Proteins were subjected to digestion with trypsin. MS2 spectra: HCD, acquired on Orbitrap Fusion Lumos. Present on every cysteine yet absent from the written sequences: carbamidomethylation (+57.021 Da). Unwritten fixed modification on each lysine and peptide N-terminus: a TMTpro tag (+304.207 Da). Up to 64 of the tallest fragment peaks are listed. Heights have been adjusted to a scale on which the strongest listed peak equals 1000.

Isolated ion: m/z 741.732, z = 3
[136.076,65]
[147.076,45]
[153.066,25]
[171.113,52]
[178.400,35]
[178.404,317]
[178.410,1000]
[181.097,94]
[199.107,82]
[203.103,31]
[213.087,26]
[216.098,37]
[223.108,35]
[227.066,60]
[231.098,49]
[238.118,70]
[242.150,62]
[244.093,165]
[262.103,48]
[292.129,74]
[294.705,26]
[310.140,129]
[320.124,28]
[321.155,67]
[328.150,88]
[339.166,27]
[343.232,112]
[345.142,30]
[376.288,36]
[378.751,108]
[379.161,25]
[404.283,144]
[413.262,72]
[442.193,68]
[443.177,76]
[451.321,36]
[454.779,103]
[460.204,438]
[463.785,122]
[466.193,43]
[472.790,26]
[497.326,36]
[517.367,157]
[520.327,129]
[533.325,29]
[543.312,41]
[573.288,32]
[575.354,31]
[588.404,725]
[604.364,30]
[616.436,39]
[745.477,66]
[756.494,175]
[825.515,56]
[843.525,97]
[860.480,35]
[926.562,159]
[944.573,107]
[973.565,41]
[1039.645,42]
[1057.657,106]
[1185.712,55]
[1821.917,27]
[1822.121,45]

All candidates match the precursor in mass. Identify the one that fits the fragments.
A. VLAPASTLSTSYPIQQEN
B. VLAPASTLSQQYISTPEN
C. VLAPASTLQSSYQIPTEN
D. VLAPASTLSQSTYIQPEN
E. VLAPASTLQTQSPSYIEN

VLAPASTLQSSYQIPTEN, candidate C.

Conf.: 99%
Interpreted peaks: 262.103 = y2 +EN | 460.204 = y4 +PT | 573.288 = y5 +I | 404.283 = b1 +V | 517.367 = b2 +L | 588.404 = b3 +A | 756.494 = b5 +PA | 843.525 = b6 +S | 944.573 = b7 +T | 1057.657 = b8 +L | 1185.712 = b9 +Q | 244.093 = y2-H2O | 345.142 = y3-H2O | 442.193 = y4-H2O | 443.177 = y4-NH3 | 825.515 = b6-H2O | 926.562 = b7-H2O | 1039.645 = b8-H2O | 376.288 = a1 | 171.113 = internal-PT-CO | 181.097 = internal-PT-H2O | 199.107 = internal-PT | 203.103 = internal-TE-CO | 213.087 = internal-TE-H2O | 216.098 = internal-QS | 231.098 = internal-TE | 242.150 = internal-LQ | 292.129 = internal-YQ | 310.140 = internal-PTE-H2O | 328.150 = internal-PTE | 379.161 = internal-SYQ | 466.193 = internal-QSSY | 136.076 = Y immonium